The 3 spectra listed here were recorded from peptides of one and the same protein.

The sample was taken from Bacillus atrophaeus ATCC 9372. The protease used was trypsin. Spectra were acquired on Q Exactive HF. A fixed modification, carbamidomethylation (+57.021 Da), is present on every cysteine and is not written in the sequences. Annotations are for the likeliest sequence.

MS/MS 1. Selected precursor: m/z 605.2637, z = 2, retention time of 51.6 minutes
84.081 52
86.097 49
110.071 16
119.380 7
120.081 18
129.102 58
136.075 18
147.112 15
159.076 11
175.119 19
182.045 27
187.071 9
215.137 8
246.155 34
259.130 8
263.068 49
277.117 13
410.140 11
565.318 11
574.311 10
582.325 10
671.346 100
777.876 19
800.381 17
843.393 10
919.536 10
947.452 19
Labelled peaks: y1 (175.119), y2 (246.155), y7 (671.346), y8 (800.381), y9 (947.452), b2 (263.068), b3 (410.140), AD-CO internal (159.076), AD internal (187.071), FE internal (277.117), immonium F (120.081)
Peptide: DM[+15.9949]FEPAAADAR - very high

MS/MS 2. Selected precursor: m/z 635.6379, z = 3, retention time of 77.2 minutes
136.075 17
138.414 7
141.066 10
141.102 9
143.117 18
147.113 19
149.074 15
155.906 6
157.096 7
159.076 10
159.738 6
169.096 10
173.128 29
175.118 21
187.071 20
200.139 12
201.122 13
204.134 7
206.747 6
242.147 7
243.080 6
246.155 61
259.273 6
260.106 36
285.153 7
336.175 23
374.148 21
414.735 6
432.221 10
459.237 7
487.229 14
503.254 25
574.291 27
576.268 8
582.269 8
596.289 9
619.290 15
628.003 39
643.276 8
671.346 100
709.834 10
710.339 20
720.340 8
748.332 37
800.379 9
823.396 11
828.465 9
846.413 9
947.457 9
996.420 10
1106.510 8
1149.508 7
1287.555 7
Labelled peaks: y1 (175.118), y2 (246.155), y4 (432.221), y5 (503.254), y6 (574.291), y7 (671.346), y7++ (336.175), y8 (800.379), y9 (947.457), y13++ (709.834), y15++ (823.396), b2 (260.106), b3 (374.148), b4 (487.229), b2-NH3 (243.080), a4 (459.237), PA-CO internal (141.102), AD-CO internal (159.076), PA internal (169.096), AD internal (187.071), PKDMF internal (619.290), PKDMFE internal (748.332)
Peptide: MQNIPKDMFEPAAADAR - very high

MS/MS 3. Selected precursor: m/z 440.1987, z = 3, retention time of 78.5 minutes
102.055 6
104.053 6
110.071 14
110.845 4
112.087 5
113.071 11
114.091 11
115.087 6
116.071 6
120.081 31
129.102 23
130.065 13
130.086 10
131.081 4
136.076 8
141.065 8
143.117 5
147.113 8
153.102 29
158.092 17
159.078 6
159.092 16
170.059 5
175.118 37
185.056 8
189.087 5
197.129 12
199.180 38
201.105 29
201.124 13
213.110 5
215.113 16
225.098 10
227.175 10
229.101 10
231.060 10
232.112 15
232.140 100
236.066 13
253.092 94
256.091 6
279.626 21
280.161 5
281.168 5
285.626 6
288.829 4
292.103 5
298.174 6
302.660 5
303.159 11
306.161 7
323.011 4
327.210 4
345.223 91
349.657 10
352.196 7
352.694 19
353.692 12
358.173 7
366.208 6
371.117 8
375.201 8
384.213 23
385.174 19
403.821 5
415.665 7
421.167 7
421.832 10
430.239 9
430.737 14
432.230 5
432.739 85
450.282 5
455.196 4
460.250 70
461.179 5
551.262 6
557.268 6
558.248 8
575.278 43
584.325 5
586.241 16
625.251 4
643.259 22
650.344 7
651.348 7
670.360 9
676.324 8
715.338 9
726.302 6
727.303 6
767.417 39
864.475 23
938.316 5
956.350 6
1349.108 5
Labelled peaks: y1 (175.118), y2 (232.140), y3 (345.223), y4 (460.250), y5 (575.278), y6 (676.324), b2 (253.092), b4 (586.241), b5 (643.259), y1-NH3 (158.092), y2-NH3 (215.113), y3-H2O (327.210), y5-H2O (557.268), y5-NH3 (558.248), y5-NH3++ (279.626), y7-H2O (715.338), y7-H2O++ (358.173), b5-H2O (625.251), b6-H2O (726.302), b8-H2O (956.350), a2 (225.098), DD internal (231.060), FGTD internal (421.167), immonium H (110.071), immonium R-NH3 (112.087), immonium F (120.081), immonium W (159.092)
Peptide: DHWFGTDDLGR - very high

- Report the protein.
  Oligopeptide ABC transporter permease (BATR1942_03360, A0ABN3ZBQ8).

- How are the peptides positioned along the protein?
  MQNIPKDMFEPAAADAR (1-17), DMFEPAAADAR (7-17), DHWFGTDDLGR (83-93).

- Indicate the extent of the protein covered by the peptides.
  Coverage: 28 of 305 residues, 9%.